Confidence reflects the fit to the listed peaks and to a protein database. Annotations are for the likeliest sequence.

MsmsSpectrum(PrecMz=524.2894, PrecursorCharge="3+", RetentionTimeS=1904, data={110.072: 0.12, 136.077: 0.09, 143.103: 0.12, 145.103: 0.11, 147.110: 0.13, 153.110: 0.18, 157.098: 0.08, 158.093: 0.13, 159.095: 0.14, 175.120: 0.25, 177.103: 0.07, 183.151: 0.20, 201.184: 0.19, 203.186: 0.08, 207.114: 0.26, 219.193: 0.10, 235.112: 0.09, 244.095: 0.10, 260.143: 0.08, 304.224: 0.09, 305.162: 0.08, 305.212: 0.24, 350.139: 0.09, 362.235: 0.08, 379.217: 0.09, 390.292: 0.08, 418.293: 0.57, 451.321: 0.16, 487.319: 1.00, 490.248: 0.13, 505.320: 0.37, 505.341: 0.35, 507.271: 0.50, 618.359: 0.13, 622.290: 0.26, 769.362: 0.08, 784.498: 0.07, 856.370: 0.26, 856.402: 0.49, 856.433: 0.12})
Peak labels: [(158.093, "y1-NH3"), (175.120, "y1"), (244.095, "DQ internal"), (305.162, "y2-NH3"), (305.212, "tag ion"), (418.293, "b1"), (487.319, "b2-H2O"), (490.248, "y4-NH3"), (505.320, "b2"), (507.271, "y4"), (622.290, "y5"), (769.362, "y6"), (784.498, "b5-H2O"), (856.402, "y7")]
Top candidate: [iTRAQ8plex]-ISPISFDQGFR
Conf.: 99%
PTMs: an iTRAQ 8-plex tag on the N-terminus
Chemical formula: C65[13C]7H111N18[15N]O20
Error: +0.4 ppm
Explained intensity: 55%
Bond coverage: 7 of 10
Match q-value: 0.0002
Order not shown by the fragments: P3-I4, Q8-F10

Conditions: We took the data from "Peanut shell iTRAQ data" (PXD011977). Sampled organism(s): Arachis hypogaea. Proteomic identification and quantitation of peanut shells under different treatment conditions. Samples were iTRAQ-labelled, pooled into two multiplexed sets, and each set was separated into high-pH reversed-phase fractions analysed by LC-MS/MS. Sample conditions: run type: fraction series; material: shell; extract: high-pH reversed-phase peptide fraction; itraq channels: mixed treatment conditions. For digestion, trypsin was used. The experiment used TripleTOF 5600 as its mass spectrometer.